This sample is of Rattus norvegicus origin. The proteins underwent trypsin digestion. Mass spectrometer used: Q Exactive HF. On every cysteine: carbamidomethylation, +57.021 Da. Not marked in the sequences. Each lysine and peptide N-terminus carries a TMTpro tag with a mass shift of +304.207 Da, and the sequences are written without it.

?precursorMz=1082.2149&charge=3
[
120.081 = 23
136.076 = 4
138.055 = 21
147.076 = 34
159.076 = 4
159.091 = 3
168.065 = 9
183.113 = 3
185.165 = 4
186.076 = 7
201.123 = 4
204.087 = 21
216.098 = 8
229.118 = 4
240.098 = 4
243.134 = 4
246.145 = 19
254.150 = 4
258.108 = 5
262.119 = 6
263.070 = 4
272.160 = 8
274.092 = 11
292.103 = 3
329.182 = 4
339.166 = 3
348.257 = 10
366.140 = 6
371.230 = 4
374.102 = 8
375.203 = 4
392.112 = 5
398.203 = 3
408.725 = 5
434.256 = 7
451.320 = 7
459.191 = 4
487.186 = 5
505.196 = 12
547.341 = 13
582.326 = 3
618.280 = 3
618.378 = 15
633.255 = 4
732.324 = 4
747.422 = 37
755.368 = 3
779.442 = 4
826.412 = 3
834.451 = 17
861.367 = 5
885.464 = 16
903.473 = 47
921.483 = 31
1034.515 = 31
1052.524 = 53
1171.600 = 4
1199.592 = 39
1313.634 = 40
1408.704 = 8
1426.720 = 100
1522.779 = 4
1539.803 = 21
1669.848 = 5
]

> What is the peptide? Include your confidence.
EIAESSMFNLLEM(+15.99)DIEQVSQLSALVQ [almost certain]

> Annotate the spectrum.
120.081 imm(F), 147.076 y1, 159.076 internal-SA, 183.113 internal-LS-H2O, 201.123 internal-LS, 216.098 internal-SQ, 229.118 y2-NH3, 240.098 internal-EQ-H2O, 243.134 internal-LE, 246.145 y2, 254.150 internal-LSA-H2O, 258.108 internal-EQ, 262.119 internal-FN, 263.070 internal-M(+15.99)D, 272.160 internal-LSA, 329.182 internal-SQL, 371.230 internal-SALV, 374.102 internal-EM(+15.99)D-H2O, 375.203 internal-FNL, 392.112 internal-EM(+15.99)D, 434.256 b1, 505.196 internal-LEM(+15.99)D, 547.341 b2, 618.378 b3, 747.422 b4, 834.451 b5, 903.473 b6-H2O, 921.483 b6, 1034.515 b7-H2O, 1052.524 b7, 1171.600 a8, 1199.592 b8, 1313.634 b9, 1408.704 b10-H2O, 1426.720 b10, 1522.779 b11-NH3, 1539.803 b11

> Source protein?
Endophilin-A1 (Sh3gl2, O35179), residues 195 to 220.

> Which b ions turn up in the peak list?
b1, b2, b3, b4, b5, b6, b7, b8, b9, b10 and b11.